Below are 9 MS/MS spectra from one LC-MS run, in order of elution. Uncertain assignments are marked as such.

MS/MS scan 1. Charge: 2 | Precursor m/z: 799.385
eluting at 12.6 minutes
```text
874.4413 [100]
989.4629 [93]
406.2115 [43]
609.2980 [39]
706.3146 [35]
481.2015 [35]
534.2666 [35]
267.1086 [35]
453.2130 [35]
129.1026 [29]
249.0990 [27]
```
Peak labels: y1-H2O = 129.1026, EH-H2O internal = 249.0990, EH internal = 267.1086, y3 = 406.2115, b4 = 481.2015, y4 = 534.2666, b5 = 609.2980, b6-H2O = 706.3146, y8 = 874.4413, y9 = 989.4629
Rank 1: VDEHKDGPSVQMQK
Chance of being right: 0.90
Modified residues: none | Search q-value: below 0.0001 | Order not shown by the fragments: V1-H4, G7-V10, M12-K14

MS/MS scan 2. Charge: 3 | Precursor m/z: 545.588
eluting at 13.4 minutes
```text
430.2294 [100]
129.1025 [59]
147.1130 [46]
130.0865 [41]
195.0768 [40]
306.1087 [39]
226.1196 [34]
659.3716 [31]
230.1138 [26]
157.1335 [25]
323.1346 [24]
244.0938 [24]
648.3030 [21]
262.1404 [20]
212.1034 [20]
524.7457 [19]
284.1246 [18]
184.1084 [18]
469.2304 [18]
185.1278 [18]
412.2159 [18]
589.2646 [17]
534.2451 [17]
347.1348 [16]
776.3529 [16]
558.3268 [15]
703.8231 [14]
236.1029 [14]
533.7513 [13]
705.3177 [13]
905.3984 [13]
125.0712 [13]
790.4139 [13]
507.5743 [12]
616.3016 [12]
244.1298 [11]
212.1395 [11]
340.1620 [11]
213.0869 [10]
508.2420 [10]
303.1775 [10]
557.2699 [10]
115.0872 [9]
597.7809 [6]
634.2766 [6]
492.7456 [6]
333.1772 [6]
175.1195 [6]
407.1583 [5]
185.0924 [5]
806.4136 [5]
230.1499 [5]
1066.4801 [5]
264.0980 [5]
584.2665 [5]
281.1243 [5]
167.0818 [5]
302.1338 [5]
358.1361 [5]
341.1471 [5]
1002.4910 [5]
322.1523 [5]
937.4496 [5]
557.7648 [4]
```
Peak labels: y1-H2O = 129.1025, y1-NH3 = 130.0865, y1 = 147.1130, a2 = 184.1084, b2-NH3 = 195.0768, b2 = 212.1034, TK-H2O internal = 212.1395, PQ internal = 226.1196, QT internal = 230.1138, TK internal = 230.1499, y2-H2O = 244.1298, y2 = 262.1404, PAD internal = 284.1246, b3-H2O = 322.1523, b3-NH3 = 323.1346, y3 = 333.1772, b3 = 340.1620, y4-H2O = 412.2159, y4 = 430.2294, y8(2+) = 469.2304, y13(3+) = 507.5743, y9-H2O(2+) = 524.7457, y9(2+) = 533.7513, y5 = 558.3268, PQTQE internal = 584.2665, y10-NH3(2+) = 589.2646, y10(2+) = 597.7809, y11-CH4SO(2+) = 616.3016, y11(2+) = 648.3030, y6 = 659.3716, y12-NH3(2+) = 703.8231, y7 = 790.4139, y8 = 937.4496, y9-CH4SO = 1002.4910
Rank 1: NPQTQEM(+15.99)MTKPADK
Chance of being right: 0.80
Competing matches: NPQTQEMM(+15.99)TKPADK (0.20)
The fragments leave the site open.

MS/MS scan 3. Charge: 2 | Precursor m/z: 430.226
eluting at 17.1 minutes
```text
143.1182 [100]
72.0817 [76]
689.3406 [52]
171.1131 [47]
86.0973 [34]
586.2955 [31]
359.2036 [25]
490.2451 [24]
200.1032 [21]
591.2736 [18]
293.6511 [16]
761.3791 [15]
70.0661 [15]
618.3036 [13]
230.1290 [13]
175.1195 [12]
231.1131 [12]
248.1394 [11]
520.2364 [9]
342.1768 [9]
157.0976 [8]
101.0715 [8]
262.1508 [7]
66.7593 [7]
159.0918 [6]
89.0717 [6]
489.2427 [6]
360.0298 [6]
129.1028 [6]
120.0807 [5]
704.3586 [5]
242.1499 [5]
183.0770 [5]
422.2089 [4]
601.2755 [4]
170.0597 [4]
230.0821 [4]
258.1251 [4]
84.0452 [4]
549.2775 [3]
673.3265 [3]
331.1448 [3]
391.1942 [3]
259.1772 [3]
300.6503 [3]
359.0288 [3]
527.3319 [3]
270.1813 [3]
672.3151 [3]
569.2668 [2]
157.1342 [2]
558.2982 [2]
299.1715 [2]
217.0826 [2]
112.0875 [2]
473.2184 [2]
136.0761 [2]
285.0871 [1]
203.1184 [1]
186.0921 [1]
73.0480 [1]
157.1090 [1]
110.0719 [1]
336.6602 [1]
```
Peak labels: P immonium = 70.0661, V immonium = 72.0817, Q-NH3 immonium = 84.0452, Q immonium = 101.0715, R-NH3 immonium = 112.0875, a2 = 143.1182, y1-H2O = 157.1090, b2 = 171.1131, y1 = 175.1195, AQ internal = 200.1032, b3 = 242.1499, y2 = 262.1508, VAQ internal = 299.1715, y5-H2O(2+) = 300.6503, AQM internal = 331.1448, y6-NH3(2+) = 336.6602, y3-NH3 = 342.1768, y3 = 359.2036, y4-NH3 = 473.2184, y4 = 490.2451, y5-NH3 = 601.2755, y5 = 618.3036, y6-NH3 = 672.3151, y6 = 689.3406
Rank 1: AVAQMPSR
Chance of being right: 0.99
Modified residues: none | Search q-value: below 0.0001 | Order not shown by the fragments: A1-V2

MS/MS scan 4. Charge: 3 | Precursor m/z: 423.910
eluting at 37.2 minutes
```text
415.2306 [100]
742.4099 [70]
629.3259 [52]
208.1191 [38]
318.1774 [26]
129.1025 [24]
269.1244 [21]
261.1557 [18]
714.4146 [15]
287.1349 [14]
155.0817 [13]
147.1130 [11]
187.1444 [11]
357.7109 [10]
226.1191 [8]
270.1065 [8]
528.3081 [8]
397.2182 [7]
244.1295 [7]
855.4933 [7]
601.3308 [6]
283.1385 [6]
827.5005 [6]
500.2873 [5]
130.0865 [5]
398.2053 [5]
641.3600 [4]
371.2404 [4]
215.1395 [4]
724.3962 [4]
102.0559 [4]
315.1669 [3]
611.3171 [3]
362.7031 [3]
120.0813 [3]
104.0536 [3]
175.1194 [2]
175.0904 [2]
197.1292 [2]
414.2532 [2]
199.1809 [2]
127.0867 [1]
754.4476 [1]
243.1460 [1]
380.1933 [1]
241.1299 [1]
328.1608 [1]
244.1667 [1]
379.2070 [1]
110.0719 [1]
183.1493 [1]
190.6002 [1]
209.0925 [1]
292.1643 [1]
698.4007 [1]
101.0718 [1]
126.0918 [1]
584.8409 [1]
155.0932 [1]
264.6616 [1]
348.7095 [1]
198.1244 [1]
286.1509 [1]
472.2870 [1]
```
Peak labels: E immonium = 102.0559, PG-CO internal = 127.0867, y1-H2O = 129.1025, y1-NH3 = 130.0865, y1 = 147.1130, PG internal = 155.0817, a2 = 187.1444, b2-H2O = 197.1292, y4(2+) = 208.1191, b2 = 215.1395, y2-H2O = 243.1460, y2-NH3 = 244.1295, y2 = 261.1557, y5(2+) = 264.6616, PGN internal = 269.1244, RE internal = 286.1509, b5(2+) = 315.1669, y3 = 318.1774, b6-H2O(2+) = 362.7031, b3 = 371.2404, y4-H2O = 397.2182, y4-NH3 = 398.2053, y4 = 415.2306, a4 = 472.2870, b4 = 500.2873, y10(2+) = 584.8409, a5 = 601.3308, b5-H2O = 611.3171, b5 = 629.3259, a6 = 714.4146, b6-H2O = 724.3962, b6 = 742.4099, a7 = 827.5005, b7 = 855.4933
Rank 1: TLREELLPGNK
Chance of being right: 0.99
Modified residues: none | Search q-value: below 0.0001 | Order not shown by the fragments: none

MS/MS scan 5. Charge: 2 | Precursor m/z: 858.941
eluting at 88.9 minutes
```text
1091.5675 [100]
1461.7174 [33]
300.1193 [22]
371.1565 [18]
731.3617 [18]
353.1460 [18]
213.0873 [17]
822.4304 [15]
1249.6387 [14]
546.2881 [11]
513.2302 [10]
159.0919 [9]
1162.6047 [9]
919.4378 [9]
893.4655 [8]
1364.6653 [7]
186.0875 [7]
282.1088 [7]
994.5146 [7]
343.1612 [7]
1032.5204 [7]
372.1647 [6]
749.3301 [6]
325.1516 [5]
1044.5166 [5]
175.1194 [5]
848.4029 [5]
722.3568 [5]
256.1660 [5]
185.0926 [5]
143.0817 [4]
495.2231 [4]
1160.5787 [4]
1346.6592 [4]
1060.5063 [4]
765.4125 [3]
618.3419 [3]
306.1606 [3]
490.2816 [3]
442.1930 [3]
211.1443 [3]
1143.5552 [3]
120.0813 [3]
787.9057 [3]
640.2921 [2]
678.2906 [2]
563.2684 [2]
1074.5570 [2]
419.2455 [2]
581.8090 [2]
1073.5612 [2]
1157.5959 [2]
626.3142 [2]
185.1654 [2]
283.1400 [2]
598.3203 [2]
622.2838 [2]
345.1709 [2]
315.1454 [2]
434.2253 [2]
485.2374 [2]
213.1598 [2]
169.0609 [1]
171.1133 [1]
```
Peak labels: F immonium = 120.0813, b2 = 143.0817, y1 = 175.1194, PD-CO internal = 185.0926, IP internal = 211.1443, PD internal = 213.0873, b3 = 256.1660, PDS-H2O internal = 282.1088, PDS internal = 300.1193, y2 = 306.1606, PDSA internal = 371.1565, y3 = 419.2455, y4 = 490.2816, y10(2+) = 546.2881, y11(2+) = 581.8090, a7 = 598.3203, y5 = 618.3419, b7 = 626.3142, y14-H2O(2+) = 722.3568, y14(2+) = 731.3617, y6 = 765.4125, y15(2+) = 787.9057, y7 = 822.4304, y8 = 893.4655, y9 = 994.5146, y10-H2O = 1073.5612, y10-H2O isotope = 1074.5570, y10 = 1091.5675, y11 = 1162.6047, y12 = 1249.6387, y13-H2O = 1346.6592, y13 = 1364.6653, y14 = 1461.7174
Rank 1: AAIPDSAPTAGFQALMR
Chance of being right: 0.99
Modified residues: none | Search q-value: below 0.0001 | Order not shown by the fragments: none
Probable second peptide in the scan: GQWWQLAVADEDTAK (2+), giving b2 = 186.0875, b3 = 372.1647, y4 = 434.2253, y5 = 563.2684, y6 = 678.2906, y7 = 749.3301, y8 = 848.4029, y9 = 919.4378, y10 = 1032.5204, y11 = 1160.5787

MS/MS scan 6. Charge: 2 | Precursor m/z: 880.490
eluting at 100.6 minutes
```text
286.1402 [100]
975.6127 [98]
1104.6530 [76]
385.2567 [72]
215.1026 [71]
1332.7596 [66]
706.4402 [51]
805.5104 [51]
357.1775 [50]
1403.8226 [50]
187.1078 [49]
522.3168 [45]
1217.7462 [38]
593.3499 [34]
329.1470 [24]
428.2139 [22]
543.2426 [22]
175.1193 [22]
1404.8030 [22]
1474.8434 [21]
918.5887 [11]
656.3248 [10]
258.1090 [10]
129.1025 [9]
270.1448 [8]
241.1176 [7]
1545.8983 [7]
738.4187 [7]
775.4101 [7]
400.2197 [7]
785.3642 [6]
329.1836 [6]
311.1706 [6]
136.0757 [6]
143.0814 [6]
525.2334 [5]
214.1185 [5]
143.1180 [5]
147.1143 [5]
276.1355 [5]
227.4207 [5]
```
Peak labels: AA internal = 143.0814, y1 = 175.1193, a2 = 187.1078, AAA internal = 214.1185, b2 = 215.1026, AAD internal = 258.1090, b3 = 286.1402, AAAD internal = 329.1470, a4 = 329.1836, b4 = 357.1775, y3 = 385.2567, a5 = 400.2197, b5 = 428.2139, y4 = 522.3168, b6-H2O = 525.2334, b6 = 543.2426, y5 = 593.3499, b7 = 656.3248, y6 = 706.4402, b8 = 785.3642, y7 = 805.5104, y8 = 918.5887, y9 = 975.6127, y10 = 1104.6530, y11 = 1217.7462, y12 = 1332.7596, y14 = 1474.8434
Rank 1: DVAAADLEGLVLAHPLR
Chance of being right: 0.99
Modified residues: none | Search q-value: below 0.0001 | Order not shown by the fragments: D1-V2, P15-L16

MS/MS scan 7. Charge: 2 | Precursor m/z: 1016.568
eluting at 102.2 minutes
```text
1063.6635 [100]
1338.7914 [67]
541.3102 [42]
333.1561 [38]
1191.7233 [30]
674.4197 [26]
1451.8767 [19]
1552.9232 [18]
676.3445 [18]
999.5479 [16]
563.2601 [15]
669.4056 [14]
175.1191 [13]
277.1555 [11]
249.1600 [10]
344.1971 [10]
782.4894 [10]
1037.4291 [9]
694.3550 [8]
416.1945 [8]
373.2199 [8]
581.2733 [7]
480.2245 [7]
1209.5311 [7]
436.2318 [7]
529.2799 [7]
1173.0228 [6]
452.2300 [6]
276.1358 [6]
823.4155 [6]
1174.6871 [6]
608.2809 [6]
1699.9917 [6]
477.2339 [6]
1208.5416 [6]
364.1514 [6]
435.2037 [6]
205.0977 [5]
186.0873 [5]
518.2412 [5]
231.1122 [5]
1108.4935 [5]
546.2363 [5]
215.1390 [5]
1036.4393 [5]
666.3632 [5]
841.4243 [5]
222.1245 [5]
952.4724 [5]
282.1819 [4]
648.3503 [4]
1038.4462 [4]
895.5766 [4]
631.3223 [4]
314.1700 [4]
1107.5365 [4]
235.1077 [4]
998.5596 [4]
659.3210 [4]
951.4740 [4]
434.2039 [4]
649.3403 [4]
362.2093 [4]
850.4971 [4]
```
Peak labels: y1 = 175.1191, GQ internal = 186.0873, b2 = 205.0977, TI internal = 215.1390, QF internal = 276.1358, PAL internal = 282.1819, b3 = 333.1561, FTI-H2O internal = 344.1971, FTI internal = 362.2093, y3 = 373.2199, GQFT internal = 434.2039, a4 = 452.2300, b4 = 480.2245, y5 = 541.3102, b5-H2O = 563.2601, b5 = 581.2733, a6 = 666.3632, y6 = 669.4056, b6-H2O = 676.3445, b6 = 694.3550, y7 = 782.4894, b7-H2O = 823.4155, b7 = 841.4243, y15(2+) = 850.4971, y8 = 895.5766, b8-H2O = 951.4740, b8-H2O isotope = 952.4724, y10 = 1063.6635, y11-NH3 = 1174.6871, y11 = 1191.7233, y12 = 1338.7914, y13 = 1451.8767, y14 = 1552.9232, y15 = 1699.9917
Rank 1: FGQFTIFQPALLKPAPTR
Chance of being right: 0.90
Modified residues: none | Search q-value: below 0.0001 | Order not shown by the fragments: F1-G2, P9-A10, P14-A15, P16-T17

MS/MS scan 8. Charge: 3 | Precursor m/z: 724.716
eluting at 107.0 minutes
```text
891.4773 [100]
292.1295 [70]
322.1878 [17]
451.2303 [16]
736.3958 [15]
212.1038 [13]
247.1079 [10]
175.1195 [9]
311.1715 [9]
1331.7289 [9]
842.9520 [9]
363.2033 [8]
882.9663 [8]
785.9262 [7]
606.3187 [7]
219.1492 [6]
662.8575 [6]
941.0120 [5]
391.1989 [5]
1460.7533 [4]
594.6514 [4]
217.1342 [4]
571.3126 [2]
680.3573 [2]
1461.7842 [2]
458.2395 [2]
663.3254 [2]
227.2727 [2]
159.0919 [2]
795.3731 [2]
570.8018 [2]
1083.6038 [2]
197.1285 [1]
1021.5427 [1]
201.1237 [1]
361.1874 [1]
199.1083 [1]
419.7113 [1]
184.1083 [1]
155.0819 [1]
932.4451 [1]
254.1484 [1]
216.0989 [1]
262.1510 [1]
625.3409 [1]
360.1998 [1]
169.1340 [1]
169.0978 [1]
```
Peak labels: VP-CO internal = 169.1340, y1 = 175.1195, PN-CO internal = 184.1083, VP internal = 197.1285, PN internal = 212.1038, b3 = 292.1295, VPN internal = 311.1715, y2 = 322.1878, NVF internal = 361.1874, a4 = 363.2033, b4 = 391.1989, y3 = 451.2303, FVPN internal = 458.2395, y9(2+) = 570.8018, y10(2+) = 606.3187, y11(2+) = 662.8575, y12(2+) = 736.3958, y13(2+) = 785.9262, y14(2+) = 842.9520, y15-NH3(2+) = 882.9663, y15(2+) = 891.4773, y16(2+) = 941.0120
Rank 1: SGFVPNVFLALAHRPDEFR
Chance of being right: 0.99
Modified residues: none | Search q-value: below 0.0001 | Order not shown by the fragments: S1-F3, L11-D16

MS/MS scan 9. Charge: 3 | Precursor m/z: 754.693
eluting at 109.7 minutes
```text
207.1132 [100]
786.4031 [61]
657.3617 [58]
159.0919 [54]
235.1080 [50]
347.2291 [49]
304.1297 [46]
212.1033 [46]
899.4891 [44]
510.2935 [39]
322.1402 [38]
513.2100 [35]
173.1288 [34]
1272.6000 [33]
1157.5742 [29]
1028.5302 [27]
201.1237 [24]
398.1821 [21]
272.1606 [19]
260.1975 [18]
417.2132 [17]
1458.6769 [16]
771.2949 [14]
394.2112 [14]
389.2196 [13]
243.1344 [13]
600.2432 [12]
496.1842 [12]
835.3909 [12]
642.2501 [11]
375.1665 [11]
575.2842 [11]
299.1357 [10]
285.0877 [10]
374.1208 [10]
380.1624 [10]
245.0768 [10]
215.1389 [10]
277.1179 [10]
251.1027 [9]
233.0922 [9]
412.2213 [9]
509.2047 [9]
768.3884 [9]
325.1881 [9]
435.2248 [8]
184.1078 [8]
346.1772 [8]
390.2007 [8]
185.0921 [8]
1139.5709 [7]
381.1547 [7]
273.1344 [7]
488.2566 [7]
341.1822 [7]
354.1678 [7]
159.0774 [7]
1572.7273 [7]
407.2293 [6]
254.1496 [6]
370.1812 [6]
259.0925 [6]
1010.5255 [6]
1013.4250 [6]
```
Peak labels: AS internal = 159.0774, W immonium = 159.0919, SI-CO internal = 173.1288, PN-CO internal = 184.1078, SP internal = 185.0921, SI internal = 201.1237, a2 = 207.1132, PN internal = 212.1033, EL-CO internal = 215.1389, YS-H2O internal = 233.0922, b2 = 235.1080, EL internal = 243.1344, DE internal = 245.0768, YS internal = 251.1027, SIA-H2O internal = 254.1496, EE internal = 259.0925, y2 = 260.1975, SIA internal = 272.1606, EF internal = 277.1179, SPN internal = 299.1357, b3-H2O = 304.1297, b3 = 322.1402, y3 = 347.2291, DEE internal = 374.1208, LEF internal = 390.2007, PNW internal = 398.1821, a4 = 407.2293, b4-H2O = 417.2132, b4 = 435.2248, y4 = 510.2935, PNWD internal = 513.2100, b6-H2O = 575.2842, PNWDE internal = 642.2501, y5 = 657.3617, y6-H2O = 768.3884, PNWDEE internal = 771.2949, y6 = 786.4031, y13(2+) = 835.3909, y7 = 899.4891, y8-H2O = 1010.5255, y8 = 1028.5302, y9-H2O = 1139.5709, y9 = 1157.5742, y10 = 1272.6000, y11 = 1458.6769, y12 = 1572.7273
Rank 1: AYSIASPNWDEELEFYSIK
Chance of being right: 0.99
Modified residues: none | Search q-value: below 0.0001 | Order not shown by the fragments: A1-Y2, A5-S6, I18-K19

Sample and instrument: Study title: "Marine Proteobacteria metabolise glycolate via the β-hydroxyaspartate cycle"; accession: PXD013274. Organism: Paracoccus denitrificans PD1222. Experimental condition: strain: PD1222; material: cells; time: mid-exponential phase; extract: SDS lysate, tryptic peptides (SP3). Proteins were proteolysed with trypsin. Measurements were performed with Q Exactive as the instrument.